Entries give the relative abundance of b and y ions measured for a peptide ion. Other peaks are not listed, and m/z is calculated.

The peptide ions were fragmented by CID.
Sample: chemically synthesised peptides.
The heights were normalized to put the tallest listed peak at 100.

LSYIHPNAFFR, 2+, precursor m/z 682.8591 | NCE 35
201.123(1) b2+
322.187(1) y2+
356.195(1) b6++
364.187(7) b3+
376.198(2) y6++
413.216(1) b7++
444.727(14) y7++
448.735(1) b8++
469.256(2) y3+
477.271(4) b4+
501.269(7) y8++
522.269(1) b9++
540.293(2) y4+
582.801(15) y9++
614.330(34) b5+
626.317(9) y10++
654.336(7) y5+
711.382(1) b6+
751.389(100) y6+
825.425(1) b7+
888.448(52) y7+
896.462(1) b8+
1001.532(5) y8+
1043.531(2) b9+
1164.595(2) y9+
1190.599(2) b10+
1251.627(1) y10+

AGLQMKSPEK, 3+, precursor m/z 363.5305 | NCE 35
129.066(12) b2+
147.113(3) y1+
187.108(1) y3++
230.624(1) y4++
242.150(4) b3+
276.155(1) y2+
294.671(2) y5++
315.176(2) b6++
370.208(1) b4+
373.208(4) y3+
407.218(1) b8++
424.221(10) y7++
460.240(7) y4+
471.739(5) b9++
480.763(100) y8++
501.249(3) b5+
509.273(96) y9++
588.335(2) y5+
629.344(1) b6+
716.376(1) b7+
719.376(2) y6+
813.429(1) b8+
847.434(1) y7+

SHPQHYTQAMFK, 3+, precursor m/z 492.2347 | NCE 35
147.113(1) y1+
225.098(33) b2+
248.633(1) y4++
294.138(4) b5++
294.181(4) y2+
322.151(1) b3+
363.186(2) y6++
375.670(6) b6++
425.222(1) y3+
426.193(4) b7++
444.718(15) y7++
450.210(1) b4+
496.259(1) y4+
513.247(4) y8++
525.741(4) b9++
577.277(2) y9++
587.268(9) b5+
591.261(5) b10++
624.317(4) y5+
625.803(100) y10++
664.796(2) b11++
694.332(1) y11++
725.365(8) y6+
750.332(1) b6+
851.379(1) b7+
888.428(4) y7+
979.438(1) b8+
1025.487(4) y8+
1050.475(1) b9+
1181.516(1) b10+

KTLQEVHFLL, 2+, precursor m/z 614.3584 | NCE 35
230.150(1) b2+
245.186(3) y2+
343.234(1) b3+
350.205(1) b6++
379.216(1) y6++
392.254(3) y3+
418.735(33) b7++
443.245(1) y7++
471.293(2) b4+
492.269(79) b8++
499.787(2) y8++
529.313(10) y4+
548.811(100) b9++
550.311(3) y9++
600.335(5) b5+
628.382(3) y5+
699.404(10) b6+
757.424(3) y6+
836.462(21) b7+
885.483(2) y7+
983.531(8) b8+
998.567(4) y8+
1096.615(1) b9+
1099.615(7) y9+

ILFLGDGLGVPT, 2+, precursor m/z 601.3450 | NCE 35
217.118(48) y2+
227.175(1) b2+
316.187(1) y3+
373.208(3) y4+
374.244(3) b3+
486.292(2) y5+
487.328(3) b4+
543.314(4) y6+
544.349(1) b5+
658.341(1) y7+
659.376(4) b6+
715.362(5) y8+
716.398(1) b7+
828.446(3) y9+
829.482(6) b8+
886.503(3) b9+
975.515(1) y10+
985.572(100) b10+
1082.625(1) b11+

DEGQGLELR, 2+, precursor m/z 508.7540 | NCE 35
175.119(13) y1+
245.077(41) b2+
288.203(19) y2+
294.179(1) y5++
302.098(9) b3+
358.208(4) y6++
386.719(9) y7++
417.246(41) y3+
430.157(36) b4+
451.241(7) y8++
487.178(9) b5+
530.330(11) y4+
587.351(100) y5+
600.262(15) b6+
715.410(11) y6+
729.305(10) b7+
772.431(92) y7+
842.389(7) b8+
901.474(1) y8+

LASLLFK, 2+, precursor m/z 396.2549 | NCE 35
147.113(2) y1+
185.128(32) b2+
260.678(1) y4++
272.160(2) b3+
294.181(5) y2+
304.194(1) y5++
385.245(1) b4+
407.265(4) y3+
498.329(2) b5+
520.349(4) y4+
607.381(100) y5+
645.397(1) b6+
678.419(20) y6+

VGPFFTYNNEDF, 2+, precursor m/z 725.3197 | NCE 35
254.150(1) b3+
281.113(22) y2+
401.218(33) b4+
410.156(6) y3+
524.199(16) y4+
548.287(96) b5+
638.242(91) y5+
649.334(67) b6+
801.305(60) y6+
812.398(98) b7+
902.353(100) y7+
926.441(20) b8+
1040.484(15) b9+
1049.421(64) y8+
1169.526(56) b10+
1196.490(1) y9+
1284.553(72) b11+
1350.564(1) y11+

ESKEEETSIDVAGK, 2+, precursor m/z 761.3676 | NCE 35
217.082(1) b2+
275.171(21) y3+
345.177(5) b3+
345.195(5) y7++
374.240(47) y4+
417.180(1) b7++
460.240(1) y9++
474.219(14) b4+
489.267(40) y5+
517.238(1) b9++
574.751(1) b10++
589.283(1) y11++
602.351(17) y6+
603.262(17) b5+
624.286(1) b11++
653.330(100) y12++
659.804(1) b12++
688.315(4) b13++
689.383(44) y7+
696.846(77) y13++
732.305(14) b6+
790.430(69) y8+
833.352(7) b7+
919.473(59) y9+
920.384(27) b8+
1033.468(11) b9+
1048.516(81) y10+
1148.495(31) b10+
1177.558(68) y11+
1247.564(14) b11+
1305.653(2) y12+
1318.601(14) b12+
1375.622(8) b13+
1392.685(1) y13+

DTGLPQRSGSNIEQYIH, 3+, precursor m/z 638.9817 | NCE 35
217.082(7) b2+
269.161(2) y2+
274.103(33) b3+
345.166(2) y5++
384.704(1) b7++
387.187(72) b4+
401.708(4) y6++
428.220(1) b8++
432.224(7) y3+
456.730(3) b9++
458.730(3) y7++
484.240(3) b5+
500.246(5) b10++
502.246(4) y8++
530.757(2) y9++
557.268(13) b11++
560.283(14) y4+
574.273(7) y10++
612.299(12) b6+
613.810(46) b12++
652.323(9) y11++
678.331(16) b13++
689.325(61) y5+
716.352(8) y12++
742.360(11) b14++
768.400(4) b7+
802.409(12) y6+
821.421(14) y14++
823.892(4) b15++
849.932(100) y15++
855.432(2) b8+
880.434(7) b16++
900.455(1) y16++
912.453(2) b9+
916.452(5) y7+
999.485(3) b10+
1003.484(2) y8+
1060.506(1) y9+
1113.528(2) b11+
1147.538(1) y10+
1226.612(1) b12+
1355.655(1) b13+
1431.698(1) y12+

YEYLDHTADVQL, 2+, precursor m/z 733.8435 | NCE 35
260.160(11) y2+
293.113(8) b2+
359.229(3) y3+
392.203(1) y7++
411.177(1) b6++
449.717(1) y8++
456.177(4) b3+
474.256(1) y4+
497.219(1) b8++
506.259(1) y9++
545.293(1) y5+
554.733(4) b9++
569.261(2) b4+
587.791(2) y10++
604.267(23) b10++
646.341(3) y6+
652.312(1) y11++
668.296(100) b11++
684.288(2) b5+
783.400(1) y7+
821.346(3) b6+
898.427(4) y8+
922.394(2) b7+
993.431(9) b8+
1011.511(3) y9+
1108.458(16) b9+
1174.574(6) y10+
1207.527(47) b10+
1335.585(2) b11+

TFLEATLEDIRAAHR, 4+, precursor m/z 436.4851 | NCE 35
128.410(1) y3+++
152.089(1) y4+++
175.119(3) y1+
192.111(1) y3++
204.123(1) y5+++
241.817(3) y6+++
249.123(36) b2+
280.160(1) y7+++
312.178(2) y2+
323.174(15) y8+++
360.868(47) y9+++
362.207(100) b3+
362.222(100) y6++
383.215(1) y3+
394.551(24) y10+++
418.230(19) y11+++
419.736(48) y7++
454.252(3) y4+
461.244(4) y12+++
484.257(4) y8++
491.250(9) b4+
540.799(60) y9++
547.962(4) y14+++
562.287(21) b5+
591.323(17) y10++
610.353(2) y5+
626.841(20) y11++
645.340(25) b11++
663.335(20) b6+
680.859(1) b12++
691.363(5) y12++
716.378(2) b13++
723.437(1) y6+
776.419(3) b7+
821.439(1) y14++
838.464(1) y7+
905.461(1) b8+
1020.488(1) b9+

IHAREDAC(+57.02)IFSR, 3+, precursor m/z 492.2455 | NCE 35
161.597(1) b3++
175.119(4) y1+
205.113(5) y3++
239.648(2) b4++
251.150(97) b2+
262.151(14) y2+
304.169(5) b5++
322.187(7) b3+
341.671(12) y5++
361.683(52) b6++
377.189(1) y6++
397.201(26) b7++
409.219(93) y3+
434.703(1) y7++
477.217(62) b8++
478.288(42) b4+
499.224(1) y8++
522.303(61) y4+
533.759(26) b9++
577.275(21) y9++
607.293(11) b10++
607.331(11) b5+
650.809(4) b11++
681.323(100) y11++
682.334(46) y5+
722.358(5) b6+
753.371(36) y6+
793.395(13) b7+
868.398(3) y7+
953.426(10) b8+
997.441(2) y8+
1066.510(1) b9+

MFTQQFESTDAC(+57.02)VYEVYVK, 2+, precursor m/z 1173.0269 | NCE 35
380.164(2) b3+
409.245(38) y3+
508.222(24) b4+
508.313(24) y4+
623.295(11) y10++
636.281(15) b5+
637.356(32) y5+
717.334(1) y12++
783.349(20) b6+
800.419(67) y6+
855.390(6) y14++
899.487(25) y7+
912.392(32) b7+
919.419(12) y15++
983.449(13) y16++
999.424(12) b8+
1033.972(23) y17++
1059.518(72) y8+
1100.472(16) b9+
1107.507(36) y18++
1130.555(67) y9+
1215.499(17) b10+
1245.582(62) y10+
1286.536(11) b11+
1346.630(49) y11+
1433.662(100) y12+
1446.566(9) b12+
1545.635(31) b13+
1562.704(76) y13+
1709.773(67) y14+
1837.741(30) b15+
1837.831(30) y15+
1936.809(28) b16+
1965.890(1) y16+